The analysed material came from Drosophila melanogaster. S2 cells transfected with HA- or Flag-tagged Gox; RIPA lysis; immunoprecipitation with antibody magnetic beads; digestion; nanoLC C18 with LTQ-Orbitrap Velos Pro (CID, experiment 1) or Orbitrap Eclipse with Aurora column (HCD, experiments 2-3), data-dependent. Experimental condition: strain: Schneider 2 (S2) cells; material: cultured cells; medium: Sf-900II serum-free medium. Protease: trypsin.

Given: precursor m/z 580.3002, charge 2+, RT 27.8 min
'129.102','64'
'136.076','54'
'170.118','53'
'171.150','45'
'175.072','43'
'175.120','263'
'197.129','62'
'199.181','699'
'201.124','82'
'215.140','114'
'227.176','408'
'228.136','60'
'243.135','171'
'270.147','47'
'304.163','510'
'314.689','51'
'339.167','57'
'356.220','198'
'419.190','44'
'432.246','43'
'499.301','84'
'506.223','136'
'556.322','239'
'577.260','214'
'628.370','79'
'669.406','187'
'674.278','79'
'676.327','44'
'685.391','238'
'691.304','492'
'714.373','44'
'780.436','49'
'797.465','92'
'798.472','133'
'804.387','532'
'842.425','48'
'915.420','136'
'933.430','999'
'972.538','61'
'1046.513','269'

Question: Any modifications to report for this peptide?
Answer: No, nothing to report.

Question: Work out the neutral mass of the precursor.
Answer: 1158.586 Da, where the mass equals 2 times (m/z − 1.00728).

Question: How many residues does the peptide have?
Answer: A total of 10 residues.

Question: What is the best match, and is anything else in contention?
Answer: ILELNASDER, 0.99

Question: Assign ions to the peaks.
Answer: y8 at 933.43, a2 at 199.18, y7 at 804.39, y2 at 304.16, y6 at 691.30, b2 at 227.18, y9 at 1046.51, y1 at 175.12, y5 at 577.26, b3 at 356.22, int(LE) at 243.14, y4 at 506.22, y8-H2O at 915.42, int(LE-CO) at 215.14, y6-NH3 at 674.28, int(LN) at 228.14, y3 at 419.19

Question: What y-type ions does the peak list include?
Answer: y1, y2, y3, y4, y5, y6, y7, y8 and y9.

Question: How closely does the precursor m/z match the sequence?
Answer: Theoretical m/z = 580.3013, thus error = -1.9 ppm.

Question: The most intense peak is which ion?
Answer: That peak, m/z 933.430, is y8: the last 8 residues (ELNASDER), charge 1+.